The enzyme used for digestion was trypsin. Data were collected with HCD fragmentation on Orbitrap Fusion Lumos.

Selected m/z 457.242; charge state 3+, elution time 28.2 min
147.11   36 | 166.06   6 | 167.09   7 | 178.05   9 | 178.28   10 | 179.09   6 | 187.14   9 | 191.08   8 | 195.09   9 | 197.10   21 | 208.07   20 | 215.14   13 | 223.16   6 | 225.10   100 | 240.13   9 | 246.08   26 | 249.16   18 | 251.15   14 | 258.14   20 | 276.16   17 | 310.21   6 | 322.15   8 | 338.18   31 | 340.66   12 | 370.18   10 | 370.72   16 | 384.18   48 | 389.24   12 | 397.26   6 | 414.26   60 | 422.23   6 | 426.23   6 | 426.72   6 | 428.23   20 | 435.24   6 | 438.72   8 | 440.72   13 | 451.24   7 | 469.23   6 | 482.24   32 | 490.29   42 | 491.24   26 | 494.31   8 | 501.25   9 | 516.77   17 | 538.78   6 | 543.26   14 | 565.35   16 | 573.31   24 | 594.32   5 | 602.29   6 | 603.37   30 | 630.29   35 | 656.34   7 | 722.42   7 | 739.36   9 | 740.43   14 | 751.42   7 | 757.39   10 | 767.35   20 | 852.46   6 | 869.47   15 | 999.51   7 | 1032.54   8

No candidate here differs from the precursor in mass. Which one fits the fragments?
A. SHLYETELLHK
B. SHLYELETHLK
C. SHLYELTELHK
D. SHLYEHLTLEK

Answer D: SHLYEHLTLEK. Matches among the b and y ions: 13 for A, 13 for B, 13 for C and 20 for D.

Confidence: near certain
Fragment assignments: 147.11: y1, 276.16: y2, 389.24: y3, 490.29: y4, 603.37: y5, 740.43: y6, 370.72: y6++, 869.47: y7, 435.24: y7++, 1032.54: y8, 516.77: y8++, 573.31: y9++, 428.23: y10+++, 225.10: b2, 338.18: b3, 501.25: b4, 630.29: b5, 767.35: b6, 384.18: b6++, 440.72: b7++, 491.24: b8++, 258.14: y2-H2O, 722.42: y6-H2O, 426.23: y7-H2O++, 426.72: y7-NH3++, 482.24: b8-H2O++, 538.78: b9-H2O++, 197.10: a2, 602.29: a5, 451.24: precursor-H2O+++, 187.14: int(LT-CO), 215.14: int(LT), 223.16: int(HL-CO), 251.15: int(HL), 543.26: int(HLYE)